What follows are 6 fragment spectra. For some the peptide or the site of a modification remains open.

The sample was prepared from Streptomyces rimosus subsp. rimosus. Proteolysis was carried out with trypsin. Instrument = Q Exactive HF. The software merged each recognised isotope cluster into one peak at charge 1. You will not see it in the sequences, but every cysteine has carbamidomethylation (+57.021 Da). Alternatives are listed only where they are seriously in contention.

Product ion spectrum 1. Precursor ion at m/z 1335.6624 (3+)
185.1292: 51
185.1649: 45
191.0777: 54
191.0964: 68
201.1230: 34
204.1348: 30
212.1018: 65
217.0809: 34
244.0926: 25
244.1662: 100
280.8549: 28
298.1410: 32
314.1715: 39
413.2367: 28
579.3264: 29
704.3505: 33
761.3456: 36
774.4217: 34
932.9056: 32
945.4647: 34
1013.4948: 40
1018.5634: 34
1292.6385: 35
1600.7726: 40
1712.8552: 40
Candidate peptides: no confident match

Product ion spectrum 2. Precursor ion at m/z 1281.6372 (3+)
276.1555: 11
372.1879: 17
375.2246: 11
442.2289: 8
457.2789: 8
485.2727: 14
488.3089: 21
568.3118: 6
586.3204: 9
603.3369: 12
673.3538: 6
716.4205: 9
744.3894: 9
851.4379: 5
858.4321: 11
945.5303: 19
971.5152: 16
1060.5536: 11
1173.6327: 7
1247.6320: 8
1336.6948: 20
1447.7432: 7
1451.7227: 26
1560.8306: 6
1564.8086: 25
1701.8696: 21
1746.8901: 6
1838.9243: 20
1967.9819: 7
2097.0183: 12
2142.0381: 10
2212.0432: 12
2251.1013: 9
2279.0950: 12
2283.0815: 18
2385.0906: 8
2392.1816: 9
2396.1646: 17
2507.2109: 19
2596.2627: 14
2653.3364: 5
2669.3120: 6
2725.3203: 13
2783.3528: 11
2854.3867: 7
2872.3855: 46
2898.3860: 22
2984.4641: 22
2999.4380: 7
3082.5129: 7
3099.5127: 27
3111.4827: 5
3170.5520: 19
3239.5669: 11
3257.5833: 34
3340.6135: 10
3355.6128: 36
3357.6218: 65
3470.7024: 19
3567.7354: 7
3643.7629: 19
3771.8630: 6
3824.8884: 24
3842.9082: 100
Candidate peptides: {"AKGDITSANIFESILADEEHHIDYLDTQLDLVEK": 0.99}
Explained intensity: 84%
Peak labels:
y2 276.1555
b4 372.1879
y3 375.2246
a5 457.2789
b5 485.2727
y4 488.3089
b6-H2O 568.3118
b6 586.3204
y5 603.3369
b7 673.3538
y6 716.4205
b8 744.3894
y14++ 851.4379
b9 858.4321
y8 945.5303
b10 971.5152
y9 1060.5536
y10 1173.6327
b12 1247.6320
y11 1336.6948
b14 1447.7432
y12 1451.7227
b15 1560.8306
y13 1564.8086
y14 1701.8696
b17 1746.8901
y15 1838.9243
y16 1967.9819
y17 2097.0183
b20 2142.0381
y18 2212.0432
a21 2251.1013
b21 2279.0950
y19 2283.0815
b22 2392.1816
y20 2396.1646
b23 2507.2109
y22 2596.2627
y23 2725.3203
b25 2783.3528
y24-H2O 2854.3867
y24 2872.3855
b26 2898.3860
b27 2999.4380
y26-NH3 3082.5129
y26 3099.5127
y27 3170.5520
y28-H2O 3239.5669
y28 3257.5833
y29-H2O 3340.6135
b30 3355.6128
b32 3567.7354
y32 3643.7629
y33 3771.8630
precursor 3842.9082

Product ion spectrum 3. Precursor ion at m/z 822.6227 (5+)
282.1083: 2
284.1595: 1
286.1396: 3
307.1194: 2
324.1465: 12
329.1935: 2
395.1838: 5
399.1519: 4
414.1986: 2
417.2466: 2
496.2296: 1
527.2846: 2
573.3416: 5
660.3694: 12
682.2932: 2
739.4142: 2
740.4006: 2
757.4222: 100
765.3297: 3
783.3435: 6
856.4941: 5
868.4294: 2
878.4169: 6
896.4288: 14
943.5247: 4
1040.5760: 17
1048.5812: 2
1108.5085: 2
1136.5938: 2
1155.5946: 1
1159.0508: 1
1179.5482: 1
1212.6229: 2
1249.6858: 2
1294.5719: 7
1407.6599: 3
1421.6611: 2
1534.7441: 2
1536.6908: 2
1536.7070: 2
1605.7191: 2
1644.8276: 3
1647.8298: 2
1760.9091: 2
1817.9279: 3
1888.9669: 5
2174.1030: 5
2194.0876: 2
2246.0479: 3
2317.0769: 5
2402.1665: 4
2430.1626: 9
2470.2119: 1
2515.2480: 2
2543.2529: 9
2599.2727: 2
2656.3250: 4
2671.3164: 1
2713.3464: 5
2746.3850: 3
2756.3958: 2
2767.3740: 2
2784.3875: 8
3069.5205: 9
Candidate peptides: {"WHATGETLPDADLESLKEHDAILLGAIGDPSVPSGVLER": 0.99}
Explained intensity: 85%
Peak labels:
int. PSV 284.1595
int. IGD 286.1396
b2 324.1465
b3 395.1838
int. PDAD 399.1519
y3 417.2466
b4 496.2296
y5 573.3416
y6 660.3694
b6 682.2932
y7-H2O 739.4142
y7-NH3 740.4006
y7 757.4222
b7-H2O 765.3297
b7 783.3435
y8 856.4941
a8 868.4294
b8-H2O 878.4169
b8 896.4288
y9 943.5247
y10 1040.5760
b10 1108.5085
y11 1155.5946
b21++ 1159.0508
b11 1179.5482
y12 1212.6229
b12 1294.5719
b13 1407.6599
b14 1536.6908
b15-H2O 1605.7191
b20 2246.0479
b21 2317.0769
a22 2402.1665
b22 2430.1626
a23 2515.2480
b23 2543.2529
b24 2656.3250
b25 2713.3464
a26 2756.3958
b26-NH3 2767.3740
b26 2784.3875
b29 3069.5205

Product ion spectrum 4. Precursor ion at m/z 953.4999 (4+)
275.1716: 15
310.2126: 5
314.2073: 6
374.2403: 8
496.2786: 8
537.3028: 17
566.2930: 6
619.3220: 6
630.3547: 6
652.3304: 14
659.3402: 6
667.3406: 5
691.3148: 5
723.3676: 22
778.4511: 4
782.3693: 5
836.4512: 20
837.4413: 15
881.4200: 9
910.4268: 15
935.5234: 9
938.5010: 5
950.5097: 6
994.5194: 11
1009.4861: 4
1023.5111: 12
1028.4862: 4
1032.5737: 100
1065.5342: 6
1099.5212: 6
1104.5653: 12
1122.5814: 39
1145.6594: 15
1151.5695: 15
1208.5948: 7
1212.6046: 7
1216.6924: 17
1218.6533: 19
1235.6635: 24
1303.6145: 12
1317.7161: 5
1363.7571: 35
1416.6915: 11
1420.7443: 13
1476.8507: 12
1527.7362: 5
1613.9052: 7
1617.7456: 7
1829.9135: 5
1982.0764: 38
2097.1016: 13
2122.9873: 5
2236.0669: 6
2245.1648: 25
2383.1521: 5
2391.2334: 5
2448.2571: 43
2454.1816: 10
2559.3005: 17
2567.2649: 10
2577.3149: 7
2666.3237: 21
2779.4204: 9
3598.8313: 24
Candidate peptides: {"IVTVDLHTDQIQGFFDGPVDHLFALPVLADYVGAK": 0.99}
Explained intensity: 61%
Peak labels:
y3 275.1716
int. LPV 310.2126
b3 314.2073
y4 374.2403
int. PVLAD 496.2786
y5 537.3028
y6 652.3304
int. PVLADY 659.3402
y7 723.3676
b7 778.4511
y8 836.4512
y8 iso1 837.4413
y9 935.5234
b9 994.5194
y10 1032.5737
b10-H2O 1104.5653
b10 1122.5814
y11 1145.6594
y12 1216.6924
b11 1235.6635
b13 1420.7443
y14 1476.8507
y15 1613.9052
b16 1829.9135
y19 1982.0764
y20 2097.1016
y22 2391.2334
y24-NH3 2559.3005
b24 2666.3237
b25 2779.4204
y33 3598.8313

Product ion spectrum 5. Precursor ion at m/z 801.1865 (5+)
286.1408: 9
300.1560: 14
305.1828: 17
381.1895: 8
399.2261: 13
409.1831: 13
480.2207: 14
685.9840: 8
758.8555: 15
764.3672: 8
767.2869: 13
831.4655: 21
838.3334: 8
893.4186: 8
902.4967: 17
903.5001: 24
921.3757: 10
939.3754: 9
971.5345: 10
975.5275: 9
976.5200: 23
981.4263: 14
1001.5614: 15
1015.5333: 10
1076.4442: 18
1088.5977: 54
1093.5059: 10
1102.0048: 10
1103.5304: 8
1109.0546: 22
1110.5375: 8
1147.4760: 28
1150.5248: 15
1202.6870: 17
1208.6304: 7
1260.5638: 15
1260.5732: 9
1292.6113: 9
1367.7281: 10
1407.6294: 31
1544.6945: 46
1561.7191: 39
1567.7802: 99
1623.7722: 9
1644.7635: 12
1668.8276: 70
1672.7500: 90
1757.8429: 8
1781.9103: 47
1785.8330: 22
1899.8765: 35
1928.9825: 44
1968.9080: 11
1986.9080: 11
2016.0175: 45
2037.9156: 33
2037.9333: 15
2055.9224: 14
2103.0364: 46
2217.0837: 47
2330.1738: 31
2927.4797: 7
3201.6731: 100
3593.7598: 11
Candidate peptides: {"AAEHAGDDATHAIFHQLNSSFITPFDREDIYNLASK": 0.99}
Explained intensity: 62%
Peak labels:
y3 305.1828
a4 381.1895
b4 409.1831
b5 480.2207
b9 838.3334
b17++ 893.4186
b10-H2O 921.3757
b10 939.3754
b11 1076.4442
b21-H2O++ 1102.0048
y19++ 1109.0546
b12 1147.4760
y10 1208.6304
b13 1260.5638
b14 1407.6294
b15 1544.6945
y13 1567.7802
a16 1644.7635
y14 1668.8276
b16 1672.7500
a17 1757.8429
y15 1781.9103
b17 1785.8330
b18 1899.8765
y16 1928.9825
b19-H2O 1968.9080
b19 1986.9080
y17 2016.0175
b20-H2O 2055.9224
y18 2103.0364
y19 2217.0837
y20 2330.1738
y32 3593.7598

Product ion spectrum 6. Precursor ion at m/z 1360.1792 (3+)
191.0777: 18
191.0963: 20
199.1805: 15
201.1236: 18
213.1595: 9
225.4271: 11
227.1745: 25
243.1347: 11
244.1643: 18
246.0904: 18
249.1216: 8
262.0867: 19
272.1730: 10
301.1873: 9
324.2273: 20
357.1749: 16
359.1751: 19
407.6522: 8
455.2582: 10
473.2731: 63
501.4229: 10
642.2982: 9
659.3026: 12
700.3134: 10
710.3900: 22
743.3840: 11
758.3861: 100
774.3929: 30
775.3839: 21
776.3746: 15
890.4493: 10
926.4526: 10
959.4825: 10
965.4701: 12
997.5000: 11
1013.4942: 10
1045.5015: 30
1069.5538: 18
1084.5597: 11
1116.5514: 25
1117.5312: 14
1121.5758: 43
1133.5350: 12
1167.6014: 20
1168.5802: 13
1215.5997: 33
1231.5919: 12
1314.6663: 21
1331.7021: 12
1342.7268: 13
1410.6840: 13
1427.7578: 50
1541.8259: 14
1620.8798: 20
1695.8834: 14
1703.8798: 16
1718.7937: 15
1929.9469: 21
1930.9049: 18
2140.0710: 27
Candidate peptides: unknown